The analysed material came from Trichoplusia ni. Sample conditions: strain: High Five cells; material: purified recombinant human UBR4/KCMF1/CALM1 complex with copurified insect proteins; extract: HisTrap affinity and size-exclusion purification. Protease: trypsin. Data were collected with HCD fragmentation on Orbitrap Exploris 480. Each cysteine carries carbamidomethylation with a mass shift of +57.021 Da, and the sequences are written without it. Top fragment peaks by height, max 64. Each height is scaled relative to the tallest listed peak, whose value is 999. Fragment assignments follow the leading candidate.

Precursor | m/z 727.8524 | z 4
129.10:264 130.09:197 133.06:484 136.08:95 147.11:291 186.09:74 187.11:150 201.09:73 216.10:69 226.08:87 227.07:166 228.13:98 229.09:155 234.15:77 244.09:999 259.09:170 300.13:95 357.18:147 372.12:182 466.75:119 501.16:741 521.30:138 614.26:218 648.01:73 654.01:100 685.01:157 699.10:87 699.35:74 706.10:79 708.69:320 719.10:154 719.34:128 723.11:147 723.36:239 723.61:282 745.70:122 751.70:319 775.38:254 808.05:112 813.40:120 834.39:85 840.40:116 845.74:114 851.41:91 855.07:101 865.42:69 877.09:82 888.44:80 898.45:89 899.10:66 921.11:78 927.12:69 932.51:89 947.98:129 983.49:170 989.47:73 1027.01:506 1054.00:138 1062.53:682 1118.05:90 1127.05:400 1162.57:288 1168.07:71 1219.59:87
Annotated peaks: y1-18 at 129.10; y1-17 at 130.09; imm. Y at 136.08; y1 at 147.11; internal-NA at 186.09; internal-AE at 201.09; a2 at 216.10; b2-18 at 226.08; b2-17 at 227.07; internal-LN at 228.13; internal-NN at 229.09; b2 at 244.09; internal-NNA at 300.13; b3 at 357.18; y8(2+) at 466.75; y18(3+) at 685.01; y19(3+) at 708.69; precursor-18(4+) at 723.36; precursor-18(4+) iso1 at 723.61; y20(3+) at 751.70; y21(3+) at 775.38; y22(3+) at 813.40; y23(3+) at 851.41; y8 at 932.51; y16(2+) at 947.98; y17(2+) at 983.49; y18(2+) at 1027.01; y19(2+) at 1062.53; y20-18(2+) at 1118.05; y20(2+) at 1127.05; y21(2+) at 1162.57; y22(2+) at 1219.59
Rank 1: DQLNNAEASANTYRAELDNARIEMAK 90%
Modified residues: none | Molecular formula: C119H194N38O45S | Calculated monoisotopic mass: 2907.3781 Da | Intensity explained: 62% | Backbone bonds with an ion: 11 of 25 | Protein: Nucleoprotein TPR (LOC113495827, A0A7E5VQQ7) | Stretches of unproven order: D1-Q2, N11-D18, N19-A25